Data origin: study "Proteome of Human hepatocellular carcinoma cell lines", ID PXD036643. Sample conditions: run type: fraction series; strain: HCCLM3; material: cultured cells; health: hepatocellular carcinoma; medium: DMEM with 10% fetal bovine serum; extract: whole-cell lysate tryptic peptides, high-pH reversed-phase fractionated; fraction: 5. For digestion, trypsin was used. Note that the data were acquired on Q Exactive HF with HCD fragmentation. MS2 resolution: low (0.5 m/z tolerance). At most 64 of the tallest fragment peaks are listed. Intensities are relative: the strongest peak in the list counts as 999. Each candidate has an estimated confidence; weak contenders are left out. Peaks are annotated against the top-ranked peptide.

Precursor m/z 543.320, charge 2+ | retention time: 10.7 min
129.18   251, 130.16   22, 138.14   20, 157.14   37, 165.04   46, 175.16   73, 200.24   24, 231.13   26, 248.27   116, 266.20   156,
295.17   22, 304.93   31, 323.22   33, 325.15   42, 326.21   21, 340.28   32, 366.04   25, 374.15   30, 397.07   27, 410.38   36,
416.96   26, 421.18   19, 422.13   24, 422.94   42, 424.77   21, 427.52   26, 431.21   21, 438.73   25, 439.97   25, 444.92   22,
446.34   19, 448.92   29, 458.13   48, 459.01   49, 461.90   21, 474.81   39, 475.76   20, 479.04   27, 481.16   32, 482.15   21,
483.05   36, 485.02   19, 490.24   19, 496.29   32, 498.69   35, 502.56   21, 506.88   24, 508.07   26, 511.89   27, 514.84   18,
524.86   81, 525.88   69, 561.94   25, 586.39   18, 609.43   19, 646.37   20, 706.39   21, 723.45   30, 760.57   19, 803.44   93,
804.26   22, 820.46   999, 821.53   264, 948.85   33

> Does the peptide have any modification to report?
Modifications to report: none.

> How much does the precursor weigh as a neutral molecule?
1084.625 Da = 2 × (m/z − 1.00728).

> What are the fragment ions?
175.16: y1, 496.29: y4, 723.45: y6, 820.46: y7, 474.81: y8^2+, 266.20: b2, 157.14: y1-H2O, 295.17: y2-NH3, 706.39: y6-NH3, 803.44: y7-NH3, 248.27: b2-H2O, 804.26: y7-NH3 isotope, 821.53: y7 isotope

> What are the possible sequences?
HKPNLIAHR
Match probability: 98%